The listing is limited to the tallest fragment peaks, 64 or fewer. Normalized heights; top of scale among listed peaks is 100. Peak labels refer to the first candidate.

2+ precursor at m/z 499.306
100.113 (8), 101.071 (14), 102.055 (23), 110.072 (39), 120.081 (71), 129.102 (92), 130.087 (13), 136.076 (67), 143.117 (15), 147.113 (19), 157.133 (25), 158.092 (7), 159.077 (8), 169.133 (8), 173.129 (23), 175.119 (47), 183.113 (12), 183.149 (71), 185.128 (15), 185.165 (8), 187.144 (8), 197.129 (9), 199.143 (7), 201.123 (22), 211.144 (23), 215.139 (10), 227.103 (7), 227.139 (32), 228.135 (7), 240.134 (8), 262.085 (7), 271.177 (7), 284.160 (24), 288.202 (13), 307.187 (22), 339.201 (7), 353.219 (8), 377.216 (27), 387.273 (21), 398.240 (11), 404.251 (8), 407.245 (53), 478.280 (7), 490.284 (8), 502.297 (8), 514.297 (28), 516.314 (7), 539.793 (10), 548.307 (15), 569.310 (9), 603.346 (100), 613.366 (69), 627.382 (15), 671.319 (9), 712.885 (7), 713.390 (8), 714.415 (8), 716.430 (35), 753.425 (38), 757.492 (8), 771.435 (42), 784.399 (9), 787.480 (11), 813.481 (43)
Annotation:
175.119 y1 +R
387.273 y3 +LV
502.297 y4 +D
603.346 y5 +T
716.430 y6 +I
813.481 y7 +P
407.245 y7++
185.128 b2 +LA
158.092 y1-NH3
398.240 y7-H2O++
157.133 a2
Best candidate: LAPITDLVR - 98%
Modifications: none | Theoretical neutral mass: 996.5968 Da | Bonds covered: 6 of 8 | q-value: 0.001 | Protein match: Complement component C6 (C6, E9Q6D8) | Residues: 487-495 | Protein's organism: Mus musculus | Neutral mass: 996.597 Da | Order not shown by the fragments: L1-A2, L7-V8

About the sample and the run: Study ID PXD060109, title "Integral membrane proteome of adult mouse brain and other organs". The sample was prepared from Mus musculus. Sample conditions: genotype: wild type; material: lung; extract: integral membrane fraction (carbonate-extracted); time: adult. Proteolysis was carried out with trypsin.